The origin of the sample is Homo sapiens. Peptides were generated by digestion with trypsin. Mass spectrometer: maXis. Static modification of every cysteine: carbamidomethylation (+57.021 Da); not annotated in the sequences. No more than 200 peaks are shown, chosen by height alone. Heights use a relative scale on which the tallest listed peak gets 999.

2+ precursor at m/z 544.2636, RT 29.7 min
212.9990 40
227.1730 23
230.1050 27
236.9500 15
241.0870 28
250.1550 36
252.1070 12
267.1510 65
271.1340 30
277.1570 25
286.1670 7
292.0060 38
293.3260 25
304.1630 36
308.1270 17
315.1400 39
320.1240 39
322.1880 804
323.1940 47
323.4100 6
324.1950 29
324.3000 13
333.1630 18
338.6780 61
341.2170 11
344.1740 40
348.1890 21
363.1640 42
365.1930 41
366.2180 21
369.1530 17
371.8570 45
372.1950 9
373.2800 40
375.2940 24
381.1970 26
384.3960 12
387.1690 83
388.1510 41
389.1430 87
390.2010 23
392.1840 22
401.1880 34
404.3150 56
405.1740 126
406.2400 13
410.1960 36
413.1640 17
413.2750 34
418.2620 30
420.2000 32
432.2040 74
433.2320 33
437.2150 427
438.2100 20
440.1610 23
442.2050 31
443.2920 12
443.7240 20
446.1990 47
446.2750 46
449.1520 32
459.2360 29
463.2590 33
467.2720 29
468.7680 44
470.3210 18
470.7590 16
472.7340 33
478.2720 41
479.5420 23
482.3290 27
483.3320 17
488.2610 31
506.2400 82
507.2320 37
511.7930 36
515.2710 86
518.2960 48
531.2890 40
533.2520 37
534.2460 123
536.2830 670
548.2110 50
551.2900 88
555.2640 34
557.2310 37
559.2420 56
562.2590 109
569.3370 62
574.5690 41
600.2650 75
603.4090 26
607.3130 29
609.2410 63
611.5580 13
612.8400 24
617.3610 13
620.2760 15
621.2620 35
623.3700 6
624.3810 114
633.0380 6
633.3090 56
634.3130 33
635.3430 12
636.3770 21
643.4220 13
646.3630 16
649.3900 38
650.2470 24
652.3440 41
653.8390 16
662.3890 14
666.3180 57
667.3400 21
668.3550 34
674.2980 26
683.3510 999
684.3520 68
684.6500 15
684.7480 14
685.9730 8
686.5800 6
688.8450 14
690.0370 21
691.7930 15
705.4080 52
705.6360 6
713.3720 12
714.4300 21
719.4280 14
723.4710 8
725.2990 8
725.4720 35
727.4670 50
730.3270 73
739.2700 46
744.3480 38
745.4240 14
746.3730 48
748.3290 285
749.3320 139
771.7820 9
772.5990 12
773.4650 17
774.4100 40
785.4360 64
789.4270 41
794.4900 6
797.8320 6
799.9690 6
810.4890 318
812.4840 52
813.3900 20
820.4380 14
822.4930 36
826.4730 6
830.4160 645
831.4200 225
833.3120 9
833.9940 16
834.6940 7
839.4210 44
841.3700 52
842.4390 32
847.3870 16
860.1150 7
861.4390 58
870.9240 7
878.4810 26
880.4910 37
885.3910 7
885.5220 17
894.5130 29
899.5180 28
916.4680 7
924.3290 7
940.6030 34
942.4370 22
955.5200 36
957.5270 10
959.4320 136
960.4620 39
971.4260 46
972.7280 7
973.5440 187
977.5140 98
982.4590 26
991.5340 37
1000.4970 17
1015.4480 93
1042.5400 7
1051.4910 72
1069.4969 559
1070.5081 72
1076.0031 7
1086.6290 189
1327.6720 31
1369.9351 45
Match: QEFFVDFR
Confidence: 0.99
Other contenders: nothing close
Formula: C52H70N12O14; Theoretical neutral mass: 1086.5134 Da; Error: -0.7 ppm; Explained intensity: 40%; Bonds covered: 5 of 7; Protein: Inhibin beta C chain (INHBC, P55103); Residues: 250-257; Taxon: Homo sapiens; Order taken from the database: Q1-E2, F7-R8
What each peak is:
  683.3510 y5
  322.1880 y2
  536.2830 y4
  830.4160 y6
  437.2150 y3
  748.3290 b6-18
  831.4200 y6 iso1
  749.3320 b6-18 iso1
  405.1740 b3
  387.1690 b3-18
  684.3520 y5 iso1
  666.3180 y5-17
  633.3090 b5-18
  323.1940 y2 iso1
  388.1510 b3-17
  634.3130 b5-18 iso1
  942.4370 y7-17
  813.3900 y6-17